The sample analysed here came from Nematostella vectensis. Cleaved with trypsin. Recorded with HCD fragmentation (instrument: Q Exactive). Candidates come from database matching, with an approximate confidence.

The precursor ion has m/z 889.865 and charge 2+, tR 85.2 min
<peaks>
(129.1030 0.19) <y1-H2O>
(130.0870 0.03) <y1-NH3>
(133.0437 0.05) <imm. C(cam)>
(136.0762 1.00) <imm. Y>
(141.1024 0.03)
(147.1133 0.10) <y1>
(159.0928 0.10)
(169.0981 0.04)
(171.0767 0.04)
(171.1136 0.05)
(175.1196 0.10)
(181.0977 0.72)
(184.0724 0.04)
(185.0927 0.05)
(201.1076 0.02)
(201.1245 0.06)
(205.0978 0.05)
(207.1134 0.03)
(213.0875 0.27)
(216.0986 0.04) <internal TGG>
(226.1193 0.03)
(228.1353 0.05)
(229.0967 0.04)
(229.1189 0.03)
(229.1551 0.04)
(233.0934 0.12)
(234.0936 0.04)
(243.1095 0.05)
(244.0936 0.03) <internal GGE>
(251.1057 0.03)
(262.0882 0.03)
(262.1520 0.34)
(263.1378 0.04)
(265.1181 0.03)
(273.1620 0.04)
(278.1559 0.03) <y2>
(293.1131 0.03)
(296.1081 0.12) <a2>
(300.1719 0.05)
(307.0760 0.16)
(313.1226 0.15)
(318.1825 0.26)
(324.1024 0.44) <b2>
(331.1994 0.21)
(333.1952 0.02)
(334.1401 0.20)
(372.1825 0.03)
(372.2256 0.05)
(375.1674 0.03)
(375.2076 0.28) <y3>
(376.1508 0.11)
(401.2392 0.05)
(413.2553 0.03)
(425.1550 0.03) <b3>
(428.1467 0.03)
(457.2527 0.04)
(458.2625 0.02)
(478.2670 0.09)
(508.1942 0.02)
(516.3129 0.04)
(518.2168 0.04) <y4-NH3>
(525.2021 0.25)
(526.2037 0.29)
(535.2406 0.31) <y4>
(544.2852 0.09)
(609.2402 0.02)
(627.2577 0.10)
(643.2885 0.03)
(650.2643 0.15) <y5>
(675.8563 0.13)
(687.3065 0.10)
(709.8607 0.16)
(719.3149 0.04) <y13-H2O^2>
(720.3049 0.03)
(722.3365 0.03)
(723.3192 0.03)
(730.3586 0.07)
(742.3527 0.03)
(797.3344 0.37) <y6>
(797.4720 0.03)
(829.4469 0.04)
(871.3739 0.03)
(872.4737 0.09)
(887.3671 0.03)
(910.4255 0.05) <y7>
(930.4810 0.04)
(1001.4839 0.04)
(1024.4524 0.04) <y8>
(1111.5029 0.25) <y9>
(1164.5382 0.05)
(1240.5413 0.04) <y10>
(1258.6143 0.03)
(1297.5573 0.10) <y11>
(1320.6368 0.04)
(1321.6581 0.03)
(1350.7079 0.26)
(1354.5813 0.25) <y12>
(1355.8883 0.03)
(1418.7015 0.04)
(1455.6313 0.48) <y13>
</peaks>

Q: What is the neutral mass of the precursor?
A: 1777.715 Da [(m/z − 1.00728) × 2].

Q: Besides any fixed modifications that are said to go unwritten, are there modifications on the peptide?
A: Yes. To be listed: carbamidomethylation on C2 and carbamidomethylation on C12.

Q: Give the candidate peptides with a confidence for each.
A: YC(cam)TGGESNIFDC(cam)PMK (prob. 0.99)

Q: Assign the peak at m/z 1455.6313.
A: The ion observed at m/z 1455.6313 is y13. It represents the last 13 residues (TGGESNIFDCPMK), charge 1+.